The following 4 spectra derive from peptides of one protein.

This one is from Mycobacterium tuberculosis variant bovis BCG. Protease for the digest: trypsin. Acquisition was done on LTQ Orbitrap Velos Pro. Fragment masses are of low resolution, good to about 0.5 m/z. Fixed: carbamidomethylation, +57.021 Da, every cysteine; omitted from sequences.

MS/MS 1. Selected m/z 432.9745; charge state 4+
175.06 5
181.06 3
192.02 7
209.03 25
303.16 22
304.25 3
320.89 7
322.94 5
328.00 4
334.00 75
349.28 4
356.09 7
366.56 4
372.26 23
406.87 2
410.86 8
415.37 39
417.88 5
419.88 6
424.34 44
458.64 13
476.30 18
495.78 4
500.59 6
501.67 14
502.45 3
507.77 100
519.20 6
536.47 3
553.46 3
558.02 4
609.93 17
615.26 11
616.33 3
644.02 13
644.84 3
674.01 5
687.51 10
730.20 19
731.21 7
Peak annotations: 175.06 y1, 303.16 y2, 334.00 y8^3, 372.26 y9^3, 410.86 y10^3, 644.02 y11^2, 687.51 y12^2, 458.64 y12^3, 507.77 y13^3, 209.03 b2, 356.09 b3, 730.20 b7, 476.30 b13^3, 181.06 a2, 615.26 b6 or y10^2, 731.21 b7 isotope
Likeliest peptide: AHFSGDDSKRPLDKR [confident, 99%]

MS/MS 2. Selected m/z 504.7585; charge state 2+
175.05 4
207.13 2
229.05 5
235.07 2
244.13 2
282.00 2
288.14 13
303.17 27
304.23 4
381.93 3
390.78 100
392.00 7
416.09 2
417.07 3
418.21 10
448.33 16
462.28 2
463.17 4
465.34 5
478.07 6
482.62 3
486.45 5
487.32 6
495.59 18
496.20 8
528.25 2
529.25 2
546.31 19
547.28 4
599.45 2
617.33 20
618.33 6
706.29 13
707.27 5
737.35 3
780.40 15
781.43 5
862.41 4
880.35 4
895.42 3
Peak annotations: 303.17 y2, 418.21 y3, 546.31 y4, 617.33 y5, 780.40 y6, 390.78 y6^2, 895.42 y7, 448.33 y7^2, 229.05 b2, 463.17 b4, 706.29 b6, 862.41 b7, 528.25 y4-H2O, 529.25 y4-NH3, 495.59 p-H2O^2, 547.28 y4 isotope, 618.33 y5 isotope, 707.27 b6 isotope, 781.43 y6 isotope
Likeliest peptide: LDYAQDRK [confident, 99%]

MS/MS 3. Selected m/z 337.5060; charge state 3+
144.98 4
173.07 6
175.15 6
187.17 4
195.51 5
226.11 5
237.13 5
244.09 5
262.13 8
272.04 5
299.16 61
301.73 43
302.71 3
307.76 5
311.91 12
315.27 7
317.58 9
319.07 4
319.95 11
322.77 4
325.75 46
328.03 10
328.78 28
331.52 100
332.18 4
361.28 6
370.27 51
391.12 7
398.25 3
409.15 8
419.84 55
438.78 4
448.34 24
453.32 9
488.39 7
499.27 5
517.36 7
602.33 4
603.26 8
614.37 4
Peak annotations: 175.15 y1, 262.13 y2, 602.33 y5, 301.73 y5^2, 370.27 y6^2, 419.84 y7^2, 448.34 y8^2, 299.16 y8^3, 173.07 b2, 272.04 b3, 409.15 b4, 144.98 a2, 331.52 p-H2O^3
Likeliest peptide: DGVHPDKSR [confident, 99%]

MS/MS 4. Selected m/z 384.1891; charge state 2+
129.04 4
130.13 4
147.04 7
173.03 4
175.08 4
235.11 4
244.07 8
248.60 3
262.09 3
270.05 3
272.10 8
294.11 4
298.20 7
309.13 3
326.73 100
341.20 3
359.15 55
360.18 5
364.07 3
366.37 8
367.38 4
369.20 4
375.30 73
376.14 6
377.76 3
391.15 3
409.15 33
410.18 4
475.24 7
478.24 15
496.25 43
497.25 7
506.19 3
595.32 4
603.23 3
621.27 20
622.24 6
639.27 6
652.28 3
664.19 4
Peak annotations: 147.04 y1, 262.09 y2, 359.15 y3, 496.25 y4, 248.60 y4^2, 595.32 y5, 652.28 y6, 326.73 y6^2, 173.03 b2, 272.10 b3, 409.15 b4, 506.19 b5, 621.27 b6, 129.04 y1-H2O, 130.13 y1-NH3, 341.20 y3-H2O, 391.15 b4-H2O, 603.23 b6-H2O, 244.07 a3 or y2-H2O, 478.24 y4-H2O or a5, 375.30 p-H2O^2, 360.18 y3 isotope, 410.18 b4 isotope, 497.25 y4 isotope, 622.24 b6 isotope
Likeliest peptide: DGVHPDK [confident, 99%]

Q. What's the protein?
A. 8-oxo-(d)GTP phosphatase (mutT1, P9WIY3).

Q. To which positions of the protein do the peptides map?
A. LDYAQDRK (134-141), AHFSGDDSKRPLDKR (168-182), DGVHPDK (277-283), DGVHPDKSR (277-285).

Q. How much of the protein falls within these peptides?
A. Residue count: 32 covered of 317 total (10%).